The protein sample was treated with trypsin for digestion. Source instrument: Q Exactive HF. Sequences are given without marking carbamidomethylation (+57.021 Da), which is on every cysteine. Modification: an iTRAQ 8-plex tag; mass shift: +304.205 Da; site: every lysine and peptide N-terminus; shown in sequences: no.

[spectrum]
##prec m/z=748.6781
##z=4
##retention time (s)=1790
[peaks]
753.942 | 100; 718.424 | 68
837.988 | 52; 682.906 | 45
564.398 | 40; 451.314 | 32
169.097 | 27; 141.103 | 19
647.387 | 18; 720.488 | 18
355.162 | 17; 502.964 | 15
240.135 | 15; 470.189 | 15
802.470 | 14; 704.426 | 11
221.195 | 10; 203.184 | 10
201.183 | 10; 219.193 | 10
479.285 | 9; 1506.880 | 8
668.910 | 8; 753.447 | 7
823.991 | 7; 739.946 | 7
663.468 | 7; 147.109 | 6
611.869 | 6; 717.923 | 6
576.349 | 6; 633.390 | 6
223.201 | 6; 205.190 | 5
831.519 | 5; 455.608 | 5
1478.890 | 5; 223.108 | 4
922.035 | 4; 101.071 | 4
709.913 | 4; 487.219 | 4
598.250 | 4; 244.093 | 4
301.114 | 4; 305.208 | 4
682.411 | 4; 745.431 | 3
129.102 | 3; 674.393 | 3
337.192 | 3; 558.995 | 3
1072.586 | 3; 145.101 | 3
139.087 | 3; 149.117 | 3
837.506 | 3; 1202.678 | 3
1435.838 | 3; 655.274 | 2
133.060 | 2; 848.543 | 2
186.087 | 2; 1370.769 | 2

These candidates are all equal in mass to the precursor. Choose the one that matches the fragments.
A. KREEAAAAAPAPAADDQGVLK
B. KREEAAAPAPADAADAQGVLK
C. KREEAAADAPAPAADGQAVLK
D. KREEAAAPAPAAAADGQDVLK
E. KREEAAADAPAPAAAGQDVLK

Option: A; peptide: KREEAAAAAPAPAADDQGVLK. Ion types: b and y; matched: 21 for A, 11 for B, 8 for C, 9 for D and 8 for E.

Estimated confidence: 99%
Annotation: immonium Q (101.071), AP-CO internal (141.103), AP internal (169.097), QG internal (186.087), AAP internal (240.135), DQ internal (244.093), DQG internal (301.114), PAAD internal (355.162), y1 (451.314), b7^3 (455.608), PAADD internal (470.189), b8^3 (479.285), b9^3 (502.964), b11^3 (558.995), y2 (564.398), b4^2 (576.349), b5^2 (611.869), b6^2 (647.387), y3 (663.468), b7-NH3^2 (674.393), b7^2 (682.906), b8-NH3^2 (709.913), b8^2 (718.424), y4 (720.488), b9-NH3^2 (745.431), b9^2 (753.942), b10^2 (802.470), y5-NH3 (831.519), b11^2 (837.988), y5 (848.543), b13^2 (922.035), b16^2 (1072.586), b8 (1435.838), a9 (1478.890), b9 (1506.880)